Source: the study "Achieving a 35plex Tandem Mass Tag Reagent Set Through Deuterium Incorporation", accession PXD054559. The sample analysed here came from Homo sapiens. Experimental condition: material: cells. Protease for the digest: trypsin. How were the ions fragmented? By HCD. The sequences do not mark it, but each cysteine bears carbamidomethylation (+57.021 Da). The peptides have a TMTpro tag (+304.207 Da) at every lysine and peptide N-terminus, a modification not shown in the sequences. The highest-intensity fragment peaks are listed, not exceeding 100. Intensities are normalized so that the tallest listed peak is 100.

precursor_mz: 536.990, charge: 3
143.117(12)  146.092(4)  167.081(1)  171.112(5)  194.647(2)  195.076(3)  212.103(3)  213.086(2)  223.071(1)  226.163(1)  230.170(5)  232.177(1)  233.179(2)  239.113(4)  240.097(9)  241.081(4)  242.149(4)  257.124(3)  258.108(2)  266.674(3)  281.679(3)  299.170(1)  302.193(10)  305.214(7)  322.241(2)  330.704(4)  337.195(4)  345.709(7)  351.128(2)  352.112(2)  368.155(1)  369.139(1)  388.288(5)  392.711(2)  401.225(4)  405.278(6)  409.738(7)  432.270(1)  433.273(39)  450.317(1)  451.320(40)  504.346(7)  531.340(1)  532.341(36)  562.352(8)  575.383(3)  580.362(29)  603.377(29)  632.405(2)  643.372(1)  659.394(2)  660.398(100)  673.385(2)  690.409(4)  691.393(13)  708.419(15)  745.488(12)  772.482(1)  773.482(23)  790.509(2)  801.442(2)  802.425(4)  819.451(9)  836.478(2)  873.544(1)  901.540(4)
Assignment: QVAGLQQEK [99%]
Modified residues: only the fixed ones
Bonds covered: 8 of 8
Protein's organism: Homo sapiens
Measured neutral mass: 1607.948 Da
Peak labels:
- 143.117: internal-VA-CO
- 171.112: internal-VA
- 226.163: y1++
- 240.097: internal-QE-H2O
- 242.149: internal-LQ
- 257.124: internal-QQ
- 258.108: internal-QE
- 281.679: y2-H2O++
- 299.170: internal-GLQ
- 305.214: cleaved tag
- 345.709: y3-H2O++
- 405.278: a1
- 409.738: y4-H2O++
- 433.273: b1
- 451.320: y1
- 504.346: a2
- 532.341: b2
- 562.352: y2-H2O
- 575.383: a3
- 580.362: y2
- 603.377: b3
- 632.405: a4
- 643.372: b4-NH3
- 660.398: b4
- 690.409: y3-H2O
- 691.393: y3-NH3
- 708.419: y3
- 745.488: a5
- 773.482: b5
- 819.451: y4-NH3
- 836.478: y4
- 873.544: a6
- 901.540: b6